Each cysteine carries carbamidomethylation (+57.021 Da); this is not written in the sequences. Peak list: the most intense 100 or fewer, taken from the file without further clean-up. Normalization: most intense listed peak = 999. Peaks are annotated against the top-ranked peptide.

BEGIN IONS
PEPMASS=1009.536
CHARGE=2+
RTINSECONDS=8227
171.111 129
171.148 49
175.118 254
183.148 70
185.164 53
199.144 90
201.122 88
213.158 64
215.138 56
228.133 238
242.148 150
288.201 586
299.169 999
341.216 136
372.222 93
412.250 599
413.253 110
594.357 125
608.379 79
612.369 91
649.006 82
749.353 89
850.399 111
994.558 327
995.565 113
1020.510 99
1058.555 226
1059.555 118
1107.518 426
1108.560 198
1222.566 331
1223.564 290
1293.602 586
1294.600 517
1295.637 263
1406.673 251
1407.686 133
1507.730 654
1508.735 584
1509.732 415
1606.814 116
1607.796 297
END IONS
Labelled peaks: 175.118 y1 +R | 288.201 y2 +L | 749.353 y6 | 850.399 y7 +T | 1020.510 y9 +GI | 1222.566 y11 +DS | 1293.602 y12 +A | 1406.673 y13 +L | 1507.730 y14 +T | 1606.814 y15 +V | 171.111 b2 +AV | 299.169 b3 +Q | 412.250 b4 +L | 612.369 b6 +VT | 594.357 b6-18 | 185.164 internal-LV-28 | 201.122 internal-VT | 213.158 internal-LV | 215.138 internal-TL | 228.133 internal-VQ | 242.148 internal-QL | 341.216 internal-VQL | 413.253 b4 iso1 | 1223.564 y11 iso1 | 1294.600 y12 iso1 | 1407.686 y13 iso1 | 1508.735 y14 iso1 | 1509.732 y14 iso2
First choice: AVQLVTLADSGITSMQDLR - 99%
Share of listed intensity explained: 76%
Measured neutral mass: 2017.057 Da
Specificity: one end was not made by the enzyme

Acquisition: Digestion enzyme: trypsin. These spectra were measured on Q Exactive.